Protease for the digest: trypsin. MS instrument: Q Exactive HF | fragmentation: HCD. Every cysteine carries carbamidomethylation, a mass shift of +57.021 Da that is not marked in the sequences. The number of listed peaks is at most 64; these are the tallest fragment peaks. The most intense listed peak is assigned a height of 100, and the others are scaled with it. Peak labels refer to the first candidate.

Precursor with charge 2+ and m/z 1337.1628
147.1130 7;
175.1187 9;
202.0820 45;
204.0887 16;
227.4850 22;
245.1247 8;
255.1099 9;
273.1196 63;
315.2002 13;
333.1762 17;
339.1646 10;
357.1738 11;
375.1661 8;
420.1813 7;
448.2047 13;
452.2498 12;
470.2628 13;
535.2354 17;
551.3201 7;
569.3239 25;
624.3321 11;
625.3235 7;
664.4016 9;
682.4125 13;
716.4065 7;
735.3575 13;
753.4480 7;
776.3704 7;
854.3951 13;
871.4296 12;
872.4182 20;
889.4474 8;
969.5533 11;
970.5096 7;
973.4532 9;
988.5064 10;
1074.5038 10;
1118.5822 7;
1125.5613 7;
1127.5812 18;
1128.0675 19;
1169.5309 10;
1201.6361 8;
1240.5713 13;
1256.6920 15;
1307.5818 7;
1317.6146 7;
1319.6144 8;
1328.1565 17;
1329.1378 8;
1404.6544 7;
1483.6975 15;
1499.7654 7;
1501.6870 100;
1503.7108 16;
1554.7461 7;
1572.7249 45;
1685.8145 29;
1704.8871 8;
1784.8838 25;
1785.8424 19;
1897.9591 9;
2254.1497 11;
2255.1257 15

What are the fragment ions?
y1 147.1130; b2 202.0820; a3 245.1247; b3-18 255.1099; b3 273.1196; y3 333.1762; b4 420.1813; y4 448.2047; int. PTGTI 470.2628; y5 535.2354; y7 735.3575; b8 776.3704; y8-18 854.3951; b9-18 871.4296; y8 872.4182; b9 889.4474; b10-18 970.5096; y9 973.4532; b10 988.5064; y10 1074.5038; y22-18^2 1118.5822; y22^2 1127.5812; y12 1317.6146; prec-18^2 1328.1565; y13 1404.6544; y14-18 1483.6975; y14 1501.6870; y15-18 1554.7461; y15 1572.7249; y16 1685.8145; y17 1784.8838; y18 1897.9591; y22 2254.1497

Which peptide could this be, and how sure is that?
1. NSAFPTGTIVLAPSGWTTHSISN[+0.9840]GEK (prob. 99%)

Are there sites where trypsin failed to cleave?
The peptide contains none.

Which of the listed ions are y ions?
y1, y3, y4, y5, y7, y8, y9, y10, y12, y13, y14, y15, y16, y17, y18 and y22.